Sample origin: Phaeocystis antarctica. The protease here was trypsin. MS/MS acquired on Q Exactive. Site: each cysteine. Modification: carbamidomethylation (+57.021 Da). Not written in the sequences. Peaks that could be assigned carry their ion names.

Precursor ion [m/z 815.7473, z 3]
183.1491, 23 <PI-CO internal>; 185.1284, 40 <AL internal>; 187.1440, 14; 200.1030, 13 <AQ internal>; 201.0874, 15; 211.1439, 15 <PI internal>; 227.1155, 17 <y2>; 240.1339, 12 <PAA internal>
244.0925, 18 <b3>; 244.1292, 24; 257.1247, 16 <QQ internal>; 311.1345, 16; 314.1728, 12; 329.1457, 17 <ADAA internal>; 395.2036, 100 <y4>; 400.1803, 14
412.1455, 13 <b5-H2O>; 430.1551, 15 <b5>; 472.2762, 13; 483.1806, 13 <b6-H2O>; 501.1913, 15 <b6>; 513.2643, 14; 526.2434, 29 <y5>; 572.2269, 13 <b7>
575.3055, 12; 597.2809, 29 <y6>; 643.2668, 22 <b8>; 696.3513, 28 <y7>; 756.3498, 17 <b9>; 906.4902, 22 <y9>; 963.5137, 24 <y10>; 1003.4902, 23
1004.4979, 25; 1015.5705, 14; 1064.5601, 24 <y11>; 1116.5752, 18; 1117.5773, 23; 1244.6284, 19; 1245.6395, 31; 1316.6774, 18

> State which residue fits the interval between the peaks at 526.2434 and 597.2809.
Gap: 71.0375 | Match: alanine (A) | Residue mass: 71.0371

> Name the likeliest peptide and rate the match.
AGDADAAALANAQQLTGPIVAMPAAH
Match confidence: firm

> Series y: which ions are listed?
y2, y4, y5, y6, y7, y9, y10 and y11.

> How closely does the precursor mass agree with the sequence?
The expected m/z is 815.7445, making the error +3.4 ppm.

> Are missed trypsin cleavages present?
No missed cleavages.

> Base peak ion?
The signal at m/z 395.2036 corresponds to y4, namely the last 4 residues (PAAH), charge 1+.